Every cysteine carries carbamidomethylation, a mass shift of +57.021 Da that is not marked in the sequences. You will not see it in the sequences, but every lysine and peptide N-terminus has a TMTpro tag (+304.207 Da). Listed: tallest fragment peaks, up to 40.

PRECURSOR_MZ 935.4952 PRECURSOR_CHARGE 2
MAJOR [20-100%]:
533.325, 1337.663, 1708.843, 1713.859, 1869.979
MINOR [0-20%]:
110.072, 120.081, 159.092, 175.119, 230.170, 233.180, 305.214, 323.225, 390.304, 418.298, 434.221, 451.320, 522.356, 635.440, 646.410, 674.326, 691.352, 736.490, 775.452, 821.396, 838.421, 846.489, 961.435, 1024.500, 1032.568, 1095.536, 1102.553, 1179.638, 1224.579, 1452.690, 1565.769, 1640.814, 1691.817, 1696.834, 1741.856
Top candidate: LDLEAWFPGSGAFR
Confidence: near certain, 99%
Lower-ranked matches: none close
Modifications: only the fixed ones
Calculated mass: 1868.9746 Da
Mass error: +0.7 ppm
Intensity explained: 56%
Cleavages seen: 8 of 13
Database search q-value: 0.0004
Protein: Serine--tRNA ligase, cytoplasmic (SARS, A0A9F2WBQ4)
Position in protein: 377-390
Measured neutral mass: 1868.976 Da
Stretches of unproven order: P8-F13
Assignments: Imm-F at 120.081 | Imm-W at 159.092 | y1+ at 175.119 | tag ion at 305.214 | a1+ at 390.304 | b1+ at 418.298 | b2+ at 533.325 | b3+ at 646.410 | y7-NH3+ at 674.326 | y7+ at 691.352 | b4+ at 775.452 | y8-NH3+ at 821.396 | y8+ at 838.421 | b5+ at 846.489 | y9+ at 1024.500 | b6+ at 1032.568 | y10+ at 1095.536 | b7+ at 1179.638 | y11+ at 1224.579 | y12+ at 1337.663 | y13+ at 1452.690 | prec+ at 1869.979

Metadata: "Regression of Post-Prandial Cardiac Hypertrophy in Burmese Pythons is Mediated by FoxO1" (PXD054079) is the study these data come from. Taxon: Python bivittatus. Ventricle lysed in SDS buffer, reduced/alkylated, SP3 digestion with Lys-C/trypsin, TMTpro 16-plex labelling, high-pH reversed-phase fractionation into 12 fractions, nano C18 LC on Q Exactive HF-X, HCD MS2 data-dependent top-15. Sample details: material: heart ventricle tissue; mixed: pooled feeding timepoints (TMT multiplex). Protease used: trypsin. Measured on Q Exactive HF-X. Note that fragments of known charge are reported as if singly charged.